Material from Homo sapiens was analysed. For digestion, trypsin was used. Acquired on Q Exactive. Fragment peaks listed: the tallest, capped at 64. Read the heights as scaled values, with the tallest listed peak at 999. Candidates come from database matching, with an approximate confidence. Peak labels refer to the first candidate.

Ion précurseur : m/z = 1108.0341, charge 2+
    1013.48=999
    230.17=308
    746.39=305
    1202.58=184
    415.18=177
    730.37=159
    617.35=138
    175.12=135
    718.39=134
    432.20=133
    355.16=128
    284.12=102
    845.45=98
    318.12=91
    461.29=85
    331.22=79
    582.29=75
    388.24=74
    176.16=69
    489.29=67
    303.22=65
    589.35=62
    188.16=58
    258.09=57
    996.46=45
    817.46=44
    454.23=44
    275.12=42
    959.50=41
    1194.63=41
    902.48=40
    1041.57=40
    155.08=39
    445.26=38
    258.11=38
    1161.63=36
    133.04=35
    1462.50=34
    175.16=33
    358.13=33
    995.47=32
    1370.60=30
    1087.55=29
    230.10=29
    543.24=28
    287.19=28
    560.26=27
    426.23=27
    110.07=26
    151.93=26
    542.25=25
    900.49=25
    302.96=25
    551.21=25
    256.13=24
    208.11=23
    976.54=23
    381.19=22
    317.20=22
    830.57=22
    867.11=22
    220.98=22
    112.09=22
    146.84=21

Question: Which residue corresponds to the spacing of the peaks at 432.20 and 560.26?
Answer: Gap: 128.06 | Match: glutamine (Q) | Residue mass: 128.06

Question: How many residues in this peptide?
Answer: It contains 19 residues.

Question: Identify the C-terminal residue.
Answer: Arginine, symbol R.

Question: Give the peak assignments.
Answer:
175.12,y1
432.20,y3
560.26,y4
730.37,y6
1013.48,y9
1370.60,y13
331.22,b1
388.24,b2
489.29,b3
617.35,b4
746.39,b5
845.45,b6
902.48,b7
959.50,b8
1087.55,b9
1202.58,b10
318.12,y2-NH3
415.18,y3-NH3
542.25,y4-H2O
543.24,y4-NH3
995.47,y9-H2O
996.46,y9-NH3
303.22,a1
461.29,a3
589.35,a4
718.39,a5
817.46,a6
155.08,int. PG
230.10,int. PC[Carbamidomethyl]-CO
258.09,int. PC[Carbamidomethyl]
258.11,int. QE
284.12,int. PGE
355.16,int. PGEA
358.13,int. GGQD
454.23,int. PGEAV
582.29,int. PGEAVQ
112.09,immonium R-NH3
133.04,immonium C(cam)
230.17,tag ion

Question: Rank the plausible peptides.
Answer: [TMT6plex]-TGTQEVGGQDPGEAVQPC[Carbamidomethyl]R
Reliability: almost certain